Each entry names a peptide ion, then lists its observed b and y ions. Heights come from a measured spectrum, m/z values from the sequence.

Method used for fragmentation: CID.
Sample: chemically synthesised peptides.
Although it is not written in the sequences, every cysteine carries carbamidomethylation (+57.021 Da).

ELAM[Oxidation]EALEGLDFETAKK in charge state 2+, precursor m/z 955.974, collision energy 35
- m/z:1781.899 | I:1 | ion:y16
- m/z:1764.836 | I:2 | ion:b16
- m/z:1668.815 | I:1 | ion:y15
- m/z:1636.741 | I:4 | ion:b15
- m/z:1597.778 | I:3 | ion:y14
- m/z:1565.704 | I:2 | ion:b14
- m/z:1464.656 | I:4 | ion:b13
- m/z:1450.742 | I:16 | ion:y13
- m/z:1335.614 | I:3 | ion:b12
- m/z:1321.700 | I:29 | ion:y12
- m/z:1250.663 | I:51 | ion:y11
- m/z:1188.545 | I:17 | ion:b11
- m/z:1137.579 | I:67 | ion:y10
- m/z:1073.518 | I:7 | ion:b10
- m/z:1008.536 | I:100 | ion:y9
- m/z:960.434 | I:3 | ion:b9
- m/z:951.515 | I:1 | ion:y8
- m/z:903.413 | I:27 | ion:b8
- m/z:891.453 | I:15 | ion:y16^2
- m/z:882.922 | I:5 | ion:b16^2
- m/z:838.430 | I:38 | ion:y7
- m/z:834.911 | I:33 | ion:y15^2
- m/z:799.393 | I:20 | ion:y14^2
- m/z:774.370 | I:14 | ion:b7
- m/z:725.875 | I:4 | ion:y13^2
- m/z:723.404 | I:72 | ion:y6
- m/z:661.354 | I:12 | ion:y12^2
- m/z:661.286 | I:12 | ion:b6
- m/z:590.249 | I:5 | ion:b5
- m/z:576.335 | I:9 | ion:y5
- m/z:476.261 | I:1 | ion:y8^2
- m/z:461.206 | I:6 | ion:b4
- m/z:447.293 | I:13 | ion:y4
- m/z:346.245 | I:3 | ion:y3
- m/z:314.171 | I:2 | ion:b3
- m/z:275.208 | I:1 | ion:y2

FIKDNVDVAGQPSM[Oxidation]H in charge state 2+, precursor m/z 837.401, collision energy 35
- m/z:1518.726 | I:11 | ion:b14
- m/z:1413.643 | I:5 | ion:y13
- m/z:1371.690 | I:4 | ion:b13
- m/z:1285.548 | I:27 | ion:y12
- m/z:1284.658 | I:2 | ion:b12
- m/z:1187.605 | I:100 | ion:b11
- m/z:1170.521 | I:28 | ion:y11
- m/z:1059.547 | I:10 | ion:b10
- m/z:1056.478 | I:10 | ion:y10
- m/z:1002.525 | I:38 | ion:b9
- m/z:957.409 | I:51 | ion:y9
- m/z:931.488 | I:43 | ion:b8
- m/z:842.383 | I:17 | ion:y8
- m/z:832.420 | I:1 | ion:b7
- m/z:763.867 | I:3 | ion:y14^2
- m/z:743.314 | I:67 | ion:y7
- m/z:717.393 | I:29 | ion:b6
- m/z:707.325 | I:55 | ion:y13^2
- m/z:686.349 | I:1 | ion:b13^2
- m/z:672.277 | I:49 | ion:y6
- m/z:643.278 | I:1 | ion:y12^2
- m/z:618.325 | I:6 | ion:b5
- m/z:615.255 | I:2 | ion:y5
- m/z:594.306 | I:1 | ion:b11^2
- m/z:530.277 | I:1 | ion:b10^2
- m/z:504.282 | I:13 | ion:b4
- m/z:487.197 | I:89 | ion:y4
- m/z:479.208 | I:1 | ion:y9^2
- m/z:466.248 | I:1 | ion:b8^2
- m/z:390.144 | I:4 | ion:y3
- m/z:389.255 | I:2 | ion:b3
- m/z:372.161 | I:1 | ion:y7^2
- m/z:303.112 | I:3 | ion:y2
- m/z:261.160 | I:1 | ion:b2

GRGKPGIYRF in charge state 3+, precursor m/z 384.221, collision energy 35
- m/z:829.468 | I:1 | ion:b8
- m/z:752.409 | I:15 | ion:y6
- m/z:666.405 | I:1 | ion:b7
- m/z:655.356 | I:47 | ion:y5
- m/z:598.335 | I:26 | ion:y4
- m/z:553.320 | I:5 | ion:b6
- m/z:547.317 | I:1 | ion:y9^2
- m/z:496.299 | I:1 | ion:b5
- m/z:493.288 | I:3 | ion:b9^2
- m/z:485.251 | I:100 | ion:y3
- m/z:469.266 | I:8 | ion:y8^2
- m/z:440.756 | I:2 | ion:y7^2
- m/z:415.238 | I:3 | ion:b8^2
- m/z:399.246 | I:78 | ion:b4
- m/z:376.708 | I:88 | ion:y6^2
- m/z:333.706 | I:33 | ion:b7^2
- m/z:322.187 | I:5 | ion:y2
- m/z:299.671 | I:2 | ion:y4^2
- m/z:277.164 | I:10 | ion:b6^2
- m/z:271.151 | I:4 | ion:b3
- m/z:248.653 | I:23 | ion:b5^2
- m/z:243.129 | I:4 | ion:y3^2
- m/z:214.130 | I:13 | ion:b2
- m/z:200.127 | I:4 | ion:b4^2
- m/z:166.086 | I:2 | ion:y1
- m/z:136.079 | I:1 | ion:b3^2

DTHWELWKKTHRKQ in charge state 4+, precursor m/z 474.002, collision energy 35
- m/z:1096.521 | I:1 | ion:b8
- m/z:968.426 | I:1 | ion:b7
- m/z:925.569 | I:1 | ion:y7
- m/z:889.484 | I:1 | ion:y13^2
- m/z:873.963 | I:1 | ion:b13^2
- m/z:809.916 | I:1 | ion:b12^2
- m/z:797.474 | I:5 | ion:y6
- m/z:782.347 | I:6 | ion:b6
- m/z:770.431 | I:15 | ion:y11^2
- m/z:677.391 | I:12 | ion:y10^2
- m/z:669.379 | I:29 | ion:y5
- m/z:669.263 | I:29 | ion:b5
- m/z:663.336 | I:1 | ion:b10^2
- m/z:612.870 | I:25 | ion:y9^2
- m/z:612.812 | I:25 | ion:b9^2
- m/z:593.325 | I:6 | ion:y13^3
- m/z:568.331 | I:6 | ion:y4
- m/z:559.643 | I:83 | ion:y12^3
- m/z:556.328 | I:57 | ion:y8^2
- m/z:548.764 | I:9 | ion:b8^2
- m/z:540.279 | I:8 | ion:b12^3
- m/z:540.220 | I:8 | ion:b4
- m/z:513.956 | I:100 | ion:y11^3
- m/z:484.717 | I:1 | ion:b7^2
- m/z:463.288 | I:38 | ion:y7^2
- m/z:451.930 | I:10 | ion:y10^3
- m/z:442.559 | I:3 | ion:b10^3
- m/z:431.272 | I:6 | ion:y3
- m/z:408.916 | I:84 | ion:y9^3
- m/z:408.877 | I:84 | ion:b9^3
- m/z:399.241 | I:15 | ion:y6^2
- m/z:391.677 | I:2 | ion:b6^2
- m/z:371.221 | I:15 | ion:y8^3
- m/z:354.141 | I:5 | ion:b3
- m/z:335.193 | I:5 | ion:y5^2
- m/z:335.135 | I:5 | ion:b5^2
- m/z:309.195 | I:3 | ion:y7^3
- m/z:284.669 | I:3 | ion:y4^2
- m/z:275.171 | I:2 | ion:y2
- m/z:266.496 | I:1 | ion:y6^3
- m/z:223.798 | I:1 | ion:y5^3
- m/z:217.082 | I:7 | ion:b2
- m/z:216.140 | I:1 | ion:y3^2
- m/z:190.115 | I:1 | ion:y4^3
- m/z:147.076 | I:2 | ion:y1
- m/z:138.089 | I:1 | ion:y2^2

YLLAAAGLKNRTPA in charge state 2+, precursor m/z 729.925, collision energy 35
- m/z:1295.779 | I:1 | ion:y13
- m/z:1272.742 | I:28 | ion:b12
- m/z:1182.695 | I:19 | ion:y12
- m/z:1171.695 | I:10 | ion:b11
- m/z:1069.611 | I:34 | ion:y11
- m/z:1015.594 | I:6 | ion:b10
- m/z:998.574 | I:61 | ion:y10
- m/z:927.537 | I:75 | ion:y9
- m/z:901.551 | I:5 | ion:b9
- m/z:856.500 | I:100 | ion:y8
- m/z:799.478 | I:25 | ion:y7
- m/z:773.456 | I:16 | ion:b8
- m/z:686.394 | I:82 | ion:y6
- m/z:685.401 | I:67 | ion:b13^2
- m/z:660.372 | I:19 | ion:b7
- m/z:648.393 | I:14 | ion:y13^2
- m/z:636.875 | I:96 | ion:b12^2
- m/z:603.350 | I:15 | ion:b6
- m/z:591.851 | I:55 | ion:y12^2
- m/z:586.351 | I:38 | ion:b11^2
- m/z:558.299 | I:56 | ion:y5
- m/z:535.309 | I:37 | ion:y11^2
- m/z:532.313 | I:18 | ion:b5
- m/z:508.300 | I:4 | ion:b10^2
- m/z:499.791 | I:32 | ion:y10^2
- m/z:464.272 | I:10 | ion:y9^2
- m/z:461.276 | I:15 | ion:b4
- m/z:451.279 | I:1 | ion:b9^2
- m/z:444.257 | I:13 | ion:y4
- m/z:400.243 | I:4 | ion:y7^2
- m/z:390.239 | I:14 | ion:b3
- m/z:288.155 | I:13 | ion:y3
- m/z:277.155 | I:21 | ion:b2